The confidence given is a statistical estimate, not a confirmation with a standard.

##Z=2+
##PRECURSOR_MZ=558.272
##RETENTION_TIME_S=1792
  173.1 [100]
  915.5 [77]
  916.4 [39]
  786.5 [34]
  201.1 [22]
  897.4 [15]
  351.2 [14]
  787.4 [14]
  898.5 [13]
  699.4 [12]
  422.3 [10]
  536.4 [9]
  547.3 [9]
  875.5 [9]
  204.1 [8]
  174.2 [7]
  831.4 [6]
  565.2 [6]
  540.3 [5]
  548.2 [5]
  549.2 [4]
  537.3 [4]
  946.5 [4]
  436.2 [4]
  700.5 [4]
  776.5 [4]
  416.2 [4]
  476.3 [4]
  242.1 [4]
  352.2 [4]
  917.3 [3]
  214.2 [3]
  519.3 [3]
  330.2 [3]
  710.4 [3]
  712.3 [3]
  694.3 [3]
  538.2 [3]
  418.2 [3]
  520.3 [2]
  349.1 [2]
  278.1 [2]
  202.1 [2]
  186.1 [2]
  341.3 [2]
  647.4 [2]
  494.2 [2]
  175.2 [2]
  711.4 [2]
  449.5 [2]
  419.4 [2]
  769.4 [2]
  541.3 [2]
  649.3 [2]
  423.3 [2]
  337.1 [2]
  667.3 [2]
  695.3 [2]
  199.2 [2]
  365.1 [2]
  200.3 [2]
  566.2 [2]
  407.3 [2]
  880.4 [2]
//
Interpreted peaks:
173.1	a2
186.1	y2-H2O
201.1	b2
204.1	y2
330.2	b3
351.2	y3
352.2	y3 M+1
422.3	y4
423.3	y4 M+1
519.3	y5-NH3
536.4	y5
537.3	y5 M+1
694.3	b6
699.4	y6
700.5	y6 M+1
786.5	y7
787.4	y7 M+1
897.4	y8-H2O
915.5	y8
916.4	y8 M+1
Proposed sequence: SIESYNAFGK, confident
PTMs: none
Bonds covered: 7 of 9
Neutral mass: 1114.529 Da

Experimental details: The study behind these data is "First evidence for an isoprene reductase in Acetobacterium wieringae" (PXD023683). Conditions of this sample: organism: enrichment culture (Acetobacterium wieringae and Comamonas sp.); material: cells; medium: H2/bicarbonate minimal medium; treatment: isoprene; time: 10 days. Proteins were digested with trypsin. MS/MS on Orbitrap Fusion Lumos, fragmentation by HCD. Fragment masses are of low resolution, good to about 0.5 m/z.